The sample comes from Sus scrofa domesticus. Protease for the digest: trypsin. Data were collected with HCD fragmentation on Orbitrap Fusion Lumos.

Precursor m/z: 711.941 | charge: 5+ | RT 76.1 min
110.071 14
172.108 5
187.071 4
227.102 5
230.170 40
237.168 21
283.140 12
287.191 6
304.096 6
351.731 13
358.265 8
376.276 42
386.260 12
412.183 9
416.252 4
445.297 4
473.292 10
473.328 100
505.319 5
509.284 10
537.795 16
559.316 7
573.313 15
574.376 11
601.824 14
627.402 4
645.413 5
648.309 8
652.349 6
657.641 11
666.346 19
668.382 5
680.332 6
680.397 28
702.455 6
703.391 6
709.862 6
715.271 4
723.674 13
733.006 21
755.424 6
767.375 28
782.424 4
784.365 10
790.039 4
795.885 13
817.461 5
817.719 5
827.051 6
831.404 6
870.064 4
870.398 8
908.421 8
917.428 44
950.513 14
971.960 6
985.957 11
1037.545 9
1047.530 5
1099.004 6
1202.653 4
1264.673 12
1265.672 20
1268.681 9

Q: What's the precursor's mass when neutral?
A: By the relation M = (m/z − 1.00728) × 5, M is 3554.669 Da.

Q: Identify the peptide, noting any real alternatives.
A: [TMT6plex]-K[TMT6plex]DEGEGAGESDGAGDHPEPGQEMGDATPK[TMT6plex]
Confidence in the match: 0.99
Also possible: none found

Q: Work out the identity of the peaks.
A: 110.07 imm(H), 187.07 int(EG), 227.10 int(PE), 230.17 whole tag, 237.17 y2++, 283.14 int(PGQ), 304.10 int(MGD), 351.73 b2++, 358.27 y1-H2O, 376.28 y1, 412.18 int(EPGQ), 416.25 b3++, 473.33 y2, 509.28 b5++, 537.80 b6++, 573.31 b7++, 574.38 y3, 601.82 b8++, 627.40 y4-H2O, 645.41 y4, 657.64 b16+++, 666.35 b9++, 702.46 b2, 709.86 b10++, 733.01 b18+++, 767.38 b11++, 784.37 b20+++, 795.89 b12++, 817.46 y6, 827.05 b21+++, 831.40 b13++, 870.06 b22+++, 870.40 b22+++ iso1, 908.42 b15-H2O++, 917.43 b15++, 985.96 b16++, 1099.00 b18++
Probably mixed in: [TMT6plex]-GVSPANYEK[TMT6plex], charge 2, m/z 711.90; its peaks: 386.26 b2, 473.29 b3, 505.32 y2, 668.38 y3, 755.42 b6, 782.42 y4, 950.51 y6, 1037.55 y7, 1047.53 b8